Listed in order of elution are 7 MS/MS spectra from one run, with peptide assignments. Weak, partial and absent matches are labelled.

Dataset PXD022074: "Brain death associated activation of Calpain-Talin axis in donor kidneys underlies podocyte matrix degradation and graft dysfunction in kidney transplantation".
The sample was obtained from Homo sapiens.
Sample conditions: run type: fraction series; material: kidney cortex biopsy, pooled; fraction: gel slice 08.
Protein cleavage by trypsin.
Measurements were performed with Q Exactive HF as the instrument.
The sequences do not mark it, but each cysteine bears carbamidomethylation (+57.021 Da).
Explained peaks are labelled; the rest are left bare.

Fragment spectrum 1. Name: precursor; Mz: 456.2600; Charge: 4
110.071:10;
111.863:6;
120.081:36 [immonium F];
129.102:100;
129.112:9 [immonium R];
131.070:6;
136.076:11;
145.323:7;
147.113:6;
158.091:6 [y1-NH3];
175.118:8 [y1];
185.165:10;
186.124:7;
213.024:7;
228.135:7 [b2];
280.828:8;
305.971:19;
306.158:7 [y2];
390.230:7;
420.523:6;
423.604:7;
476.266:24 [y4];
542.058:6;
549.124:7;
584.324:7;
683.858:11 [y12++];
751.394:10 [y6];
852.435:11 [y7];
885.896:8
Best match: VQVKLDTGKTFQAVMR with an M+1 precursor
Confidence: 90%
Monoisotopic mass: 1819.9978 Da
Intensity explained: 34%
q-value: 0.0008
From protein: Cytoplasmic aconitate hydratase (ACO1, P21399)
Location: 849-864

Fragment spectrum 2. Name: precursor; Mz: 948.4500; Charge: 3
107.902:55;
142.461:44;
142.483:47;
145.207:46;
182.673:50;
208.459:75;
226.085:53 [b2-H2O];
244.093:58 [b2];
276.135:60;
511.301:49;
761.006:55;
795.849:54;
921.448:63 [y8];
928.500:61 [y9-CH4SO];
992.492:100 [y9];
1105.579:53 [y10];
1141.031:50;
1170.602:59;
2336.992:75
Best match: NEMNCKEDQFQLSLLAAM[+15.9949]GNTQRK with an M+1 precursor
Confidence: 50%
Alternatives: something unlisted (prob. 50%)

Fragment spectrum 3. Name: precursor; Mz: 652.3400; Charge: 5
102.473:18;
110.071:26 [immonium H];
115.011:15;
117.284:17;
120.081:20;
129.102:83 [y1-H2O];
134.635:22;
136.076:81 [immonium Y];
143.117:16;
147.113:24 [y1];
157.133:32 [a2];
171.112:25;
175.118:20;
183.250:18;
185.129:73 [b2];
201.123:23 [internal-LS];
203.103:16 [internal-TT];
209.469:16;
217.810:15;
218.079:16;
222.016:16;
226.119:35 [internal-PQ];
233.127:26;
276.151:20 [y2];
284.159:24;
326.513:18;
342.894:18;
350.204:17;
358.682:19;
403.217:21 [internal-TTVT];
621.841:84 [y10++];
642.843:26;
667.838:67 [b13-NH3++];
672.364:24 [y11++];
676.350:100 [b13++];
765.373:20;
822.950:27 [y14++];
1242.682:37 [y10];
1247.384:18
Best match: IAESNHIKLSGSNPYTTVTPQIINSKWEK with an M+2 precursor
Confidence: 75%
Alternatives: IAESNHIKLSGSN[+0.9840]PYTTVTPQIINSKWEK with an M+1 precursor (prob. 10%); something unlisted (prob. 15%)
From protein: Alpha-actinin-4 (ACTN4, O43707)
Location: 597-625

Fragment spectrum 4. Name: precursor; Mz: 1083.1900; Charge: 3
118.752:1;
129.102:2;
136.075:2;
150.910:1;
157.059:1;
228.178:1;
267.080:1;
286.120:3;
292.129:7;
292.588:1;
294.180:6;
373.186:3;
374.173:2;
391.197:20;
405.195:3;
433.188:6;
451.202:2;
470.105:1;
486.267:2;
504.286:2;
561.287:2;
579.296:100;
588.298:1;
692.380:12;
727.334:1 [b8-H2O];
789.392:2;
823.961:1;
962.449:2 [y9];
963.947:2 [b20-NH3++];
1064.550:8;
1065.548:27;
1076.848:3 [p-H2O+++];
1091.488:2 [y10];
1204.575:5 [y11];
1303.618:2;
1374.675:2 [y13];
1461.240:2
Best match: EGSALTEGAKEEGGEEVAKAVLEQEETAAASR with an M+1 precursor
Confidence: 60%
Alternatives: something unlisted (prob. 40%)

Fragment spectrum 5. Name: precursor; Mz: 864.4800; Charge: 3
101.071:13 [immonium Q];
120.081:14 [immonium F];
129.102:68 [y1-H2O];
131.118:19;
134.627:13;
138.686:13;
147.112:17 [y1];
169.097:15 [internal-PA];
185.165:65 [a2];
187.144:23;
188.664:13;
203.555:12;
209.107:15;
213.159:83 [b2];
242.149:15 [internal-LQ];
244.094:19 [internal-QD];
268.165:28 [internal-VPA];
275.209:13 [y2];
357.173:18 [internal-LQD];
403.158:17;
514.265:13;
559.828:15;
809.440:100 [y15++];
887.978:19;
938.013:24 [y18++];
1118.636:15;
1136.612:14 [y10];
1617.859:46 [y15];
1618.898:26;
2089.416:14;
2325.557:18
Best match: VILQDFTGVPAVVDFAAMRDAVKK with an M+1 precursor
Confidence: 90%
Monoisotopic mass: 2589.3989 Da
Intensity explained: 69%
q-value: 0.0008
From protein: Cytoplasmic aconitate hydratase (ACO1, P21399)
Location: 83-106

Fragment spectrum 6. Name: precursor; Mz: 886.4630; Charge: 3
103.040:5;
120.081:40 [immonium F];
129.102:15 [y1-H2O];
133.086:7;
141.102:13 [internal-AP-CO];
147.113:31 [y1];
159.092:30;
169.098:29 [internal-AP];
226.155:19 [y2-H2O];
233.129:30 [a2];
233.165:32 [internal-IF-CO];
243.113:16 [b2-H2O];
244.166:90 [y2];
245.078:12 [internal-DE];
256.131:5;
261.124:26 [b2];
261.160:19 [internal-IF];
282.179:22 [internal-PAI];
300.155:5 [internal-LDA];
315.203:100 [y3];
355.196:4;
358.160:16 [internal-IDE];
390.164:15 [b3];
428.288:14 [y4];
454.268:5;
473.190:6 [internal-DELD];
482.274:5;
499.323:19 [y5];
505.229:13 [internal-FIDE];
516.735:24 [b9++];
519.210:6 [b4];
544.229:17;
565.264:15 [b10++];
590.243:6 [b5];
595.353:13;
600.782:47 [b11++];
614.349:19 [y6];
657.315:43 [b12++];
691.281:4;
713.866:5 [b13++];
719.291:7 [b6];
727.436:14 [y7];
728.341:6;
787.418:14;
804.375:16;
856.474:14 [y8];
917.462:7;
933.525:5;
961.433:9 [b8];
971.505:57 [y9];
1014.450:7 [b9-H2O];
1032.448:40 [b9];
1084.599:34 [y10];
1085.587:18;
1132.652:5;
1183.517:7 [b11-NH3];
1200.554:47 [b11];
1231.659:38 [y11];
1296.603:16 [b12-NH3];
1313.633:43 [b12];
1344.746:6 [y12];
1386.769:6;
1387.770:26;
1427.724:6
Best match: [+42.0106]-AFEEAEKNAPAIIFIDELDAIAPK
Confidence: 85%
Alternatives: something unlisted (prob. 15%)
Monoisotopic mass: 2656.3636 Da
Mass error: +1.3 ppm
Intensity explained: 84%
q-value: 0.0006
From protein: Transitional endoplasmic reticulum ATPase (VCP, P55072)
Location: 289-312

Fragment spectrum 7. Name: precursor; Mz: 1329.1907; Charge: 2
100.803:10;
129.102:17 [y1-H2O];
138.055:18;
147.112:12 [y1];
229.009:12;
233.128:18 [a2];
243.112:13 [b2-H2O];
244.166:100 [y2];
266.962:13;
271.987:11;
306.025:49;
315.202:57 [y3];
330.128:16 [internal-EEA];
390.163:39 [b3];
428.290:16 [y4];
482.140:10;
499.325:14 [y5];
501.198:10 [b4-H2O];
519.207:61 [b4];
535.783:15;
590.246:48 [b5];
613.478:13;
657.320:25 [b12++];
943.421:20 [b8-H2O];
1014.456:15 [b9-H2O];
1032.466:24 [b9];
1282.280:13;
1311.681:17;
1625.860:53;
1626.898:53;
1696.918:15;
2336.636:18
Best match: [+42.0106]-AFEEAEKNAPAIIFIDELDAIAPK
Confidence: 40%
Alternatives: something unlisted (prob. 60%)